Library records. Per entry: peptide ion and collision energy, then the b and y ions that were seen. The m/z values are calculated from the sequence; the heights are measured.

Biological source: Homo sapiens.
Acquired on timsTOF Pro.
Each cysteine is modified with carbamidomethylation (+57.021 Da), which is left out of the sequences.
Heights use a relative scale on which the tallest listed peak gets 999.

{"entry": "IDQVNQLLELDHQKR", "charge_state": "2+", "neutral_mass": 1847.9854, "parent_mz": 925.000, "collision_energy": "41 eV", "mass_to_charge": [683.3583, 568.3314, 456.2453, 925.4850, 357.1768, 431.2725, 1038.5691, 570.2882, 796.4424, 924.5149], "relInt": [999, 822, 619, 569, 455, 405, 354, 291, 164, 126], "ann": ["y5", "y4", "b4", "y7", "b3", "y3", "y8", "b5", "y6", "b8"]}

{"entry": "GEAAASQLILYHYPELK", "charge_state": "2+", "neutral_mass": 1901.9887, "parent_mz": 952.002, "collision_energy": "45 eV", "mass_to_charge": [615.2733, 258.1085, 786.4145, 329.1456, 486.2922, 649.3555, 1288.7300, 389.2395, 400.1827, 954.5255, 1117.5887, 487.2147, 1062.5619, 1175.6459, 728.3574, 949.4778, 1254.6477, 1503.8206, 1417.7111, 841.4414], "relInt": [999, 855, 855, 842, 842, 831, 795, 686, 626, 602, 602, 590, 530, 518, 481, 385, 385, 337, 277, 120], "ann": ["b7", "b3", "y6", "b4", "y4", "y5", "y10", "y3", "b5", "b10", "b11", "b6", "y8", "y9", "b8", "y7", "b12", "y12", "b13", "b9"]}

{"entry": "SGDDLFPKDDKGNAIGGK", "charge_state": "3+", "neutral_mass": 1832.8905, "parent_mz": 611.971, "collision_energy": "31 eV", "mass_to_charge": [600.3226, 372.7218, 551.7962, 260.0877, 261.1557, 375.1147, 873.9365, 609.7855, 673.8568, 974.4902, 787.3783, 635.2672, 616.3413, 730.3988, 1199.6378, 430.2352, 1090.4688, 845.4258, 744.4363, 787.9123, 374.2398, 487.7487, 488.1987, 445.2769, 859.4632, 559.3198, 975.4418, 1102.5851], "relInt": [999, 789, 512, 462, 450, 444, 432, 321, 321, 314, 308, 302, 284, 284, 271, 265, 240, 228, 179, 173, 160, 160, 154, 136, 74, 62, 62, 62], "ann": ["y12^2", "y8^2", "y11^2", "b3", "y3", "b4", "y17^2", "b11^2", "y13^2", "y10", "b15^2", "b6", "y7", "y14^2", "y12", "y9^2", "b10", "y16^2", "y8", "y15^2", "y4", "y10^2", "b5", "y5", "y9", "y6", "b9", "y11"]}

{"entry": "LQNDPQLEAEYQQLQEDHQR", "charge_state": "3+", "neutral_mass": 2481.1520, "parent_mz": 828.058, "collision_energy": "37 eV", "mass_to_charge": [1006.4771, 242.1499, 471.2198, 356.1928, 772.8580, 440.2365, 737.3395, 1121.0120, 893.9214, 1053.5072, 684.3060, 527.2573, 809.4152, 568.2725, 1181.5658, 555.2634, 406.6859, 672.8182, 1063.9905, 1185.0413, 463.2279, 342.6566, 696.3311, 837.3793, 938.4578, 957.9507, 1138.5375, 925.4486, 812.3646, 1009.4949, 591.2865, 1544.7089], "relInt": [999, 555, 491, 406, 385, 368, 351, 318, 300, 288, 284, 275, 271, 254, 245, 241, 237, 233, 233, 224, 199, 165, 161, 161, 161, 161, 140, 127, 93, 89, 42, 42], "ann": ["y16^2", "b2", "b4", "b3", "y12^2", "y3", "y11^2", "y18^2", "y14^2", "y8", "y5", "y8^2", "b7", "b5", "y9", "y4", "y6^2", "y10^2", "y17^2", "y19^2", "y7^2", "y5^2", "b6", "y13^2", "b8", "y15^2", "b10", "y7", "y6", "b9", "y9^2", "y12"]}

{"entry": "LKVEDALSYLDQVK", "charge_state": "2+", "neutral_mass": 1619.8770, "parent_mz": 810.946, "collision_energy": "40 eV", "mass_to_charge": [656.3614, 489.2668, 341.2547, 242.1863, 602.3508, 470.2973, 1036.5674, 585.3243, 1019.5408, 765.4141, 1474.7788, 769.4454, 852.4462, 1379.7053, 965.5302, 374.2398, 1280.6368, 856.4775, 1151.5942, 1247.6519], "relInt": [999, 932, 866, 699, 699, 644, 633, 599, 500, 488, 488, 389, 377, 377, 322, 266, 266, 244, 233, 122], "ann": ["b6", "y4", "b3", "b2", "y5", "b4", "y9", "b5", "b9", "y6", "b13", "b7", "y7", "y12", "y8", "y3", "y11", "b8", "y10", "b11"]}

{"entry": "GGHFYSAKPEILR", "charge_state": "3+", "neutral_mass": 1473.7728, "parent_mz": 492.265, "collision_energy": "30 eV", "mass_to_charge": [530.3297, 627.3824, 252.1091, 399.1775, 538.8086, 401.2871, 826.5145, 314.1949, 720.3100, 288.2030, 562.2408, 612.3428, 755.4774, 913.5466, 360.6586, 649.2729, 848.4050, 1076.6099], "relInt": [999, 979, 551, 481, 473, 390, 361, 294, 286, 249, 228, 220, 207, 195, 174, 149, 112, 41], "ann": ["y4", "y5", "b3", "b4", "y9^2", "y3", "y7", "y5^2", "b7", "y2", "b5", "y10^2", "y6", "y8", "b7^2", "b6", "b8", "y9"]}

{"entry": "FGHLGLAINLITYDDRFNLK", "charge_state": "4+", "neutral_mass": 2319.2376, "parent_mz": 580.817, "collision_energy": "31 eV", "mass_to_charge": [696.3828, 642.8328, 342.1561, 699.3748, 521.3082, 756.3963, 586.2908, 313.1765, 625.3456, 677.4093, 1171.5742, 396.7218, 455.2401, 535.7669, 518.8005, 512.2616, 1284.6583, 907.4632, 374.2398, 792.4363, 1070.5265, 809.4669, 923.5098], "relInt": [999, 845, 626, 567, 452, 338, 318, 288, 273, 268, 263, 259, 259, 239, 229, 194, 189, 179, 124, 109, 65, 50, 50], "ann": ["b7", "y10^2", "b3", "y11^2", "y4", "y12^2", "y9^2", "b6^2", "b6", "y5", "y9", "y6^2", "b4", "y8^2", "b10^2", "b5", "y10", "y7", "y3", "y6", "y8", "b8", "b9"]}

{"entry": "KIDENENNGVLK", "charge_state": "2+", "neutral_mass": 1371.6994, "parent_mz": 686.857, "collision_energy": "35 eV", "mass_to_charge": [359.2653, 887.4581, 1131.5277, 486.2558, 1113.5171, 416.2867, 357.2133, 260.1969, 530.3297, 600.2988, 843.3843, 773.4152, 1016.5007, 644.3726, 729.3414, 1226.6012], "relInt": [999, 911, 801, 692, 549, 505, 450, 384, 329, 307, 285, 263, 241, 220, 132, 121], "ann": ["y3", "y8", "y10", "b4", "b10", "y4", "b3", "y2", "y5", "b5", "b7", "y7", "y9", "y6", "b6", "b11"]}

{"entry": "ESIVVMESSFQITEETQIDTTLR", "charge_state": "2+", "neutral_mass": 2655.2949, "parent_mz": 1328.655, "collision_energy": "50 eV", "mass_to_charge": [1350.6610, 288.2030, 605.3253, 947.5156, 490.2984, 528.3028, 1109.5183, 718.4094, 429.2344, 1306.6486, 846.4680, 875.4179, 1237.5769, 659.3433, 1205.6008, 389.2507], "relInt": [999, 983, 830, 799, 753, 753, 645, 599, 522, 476, 400, 400, 400, 353, 353, 169], "ann": ["b12", "y2", "y5", "y8", "y4", "b5", "b10", "y6", "b4", "y11", "y7", "b8", "b11", "b6", "y10", "y3"]}